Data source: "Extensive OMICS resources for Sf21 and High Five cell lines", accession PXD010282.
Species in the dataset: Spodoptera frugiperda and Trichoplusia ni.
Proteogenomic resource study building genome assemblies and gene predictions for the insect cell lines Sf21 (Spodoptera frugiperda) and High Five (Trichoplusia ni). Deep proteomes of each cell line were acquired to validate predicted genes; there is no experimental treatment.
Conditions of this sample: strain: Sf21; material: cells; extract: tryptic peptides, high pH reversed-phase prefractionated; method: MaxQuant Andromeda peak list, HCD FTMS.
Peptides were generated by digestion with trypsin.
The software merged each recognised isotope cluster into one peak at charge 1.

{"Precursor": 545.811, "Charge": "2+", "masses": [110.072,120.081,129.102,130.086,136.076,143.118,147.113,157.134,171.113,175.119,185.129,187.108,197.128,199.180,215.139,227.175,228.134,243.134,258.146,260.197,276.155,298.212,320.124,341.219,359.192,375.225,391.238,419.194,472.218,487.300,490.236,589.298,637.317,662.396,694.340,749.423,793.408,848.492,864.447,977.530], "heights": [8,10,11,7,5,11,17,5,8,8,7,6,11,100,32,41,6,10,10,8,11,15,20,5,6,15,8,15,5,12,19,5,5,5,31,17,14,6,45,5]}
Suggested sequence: ELVSSAIMLK - 95%
PTMs: none | Theoretical neutral mass: 1089.6104 Da | Intensity explained: 24% | Bond coverage: 6 of 9 | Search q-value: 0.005 | Stretches of unproven order: E1-L2, S5-I7
Assigned peaks:
y1	147.113
y2	260.197
y3	391.238
y6	662.396
y7	749.423
y8	848.492
b2	243.134
y1-18	129.102
y1-17	130.086
y4-17	487.300
a2	215.139
SSAI internal	359.192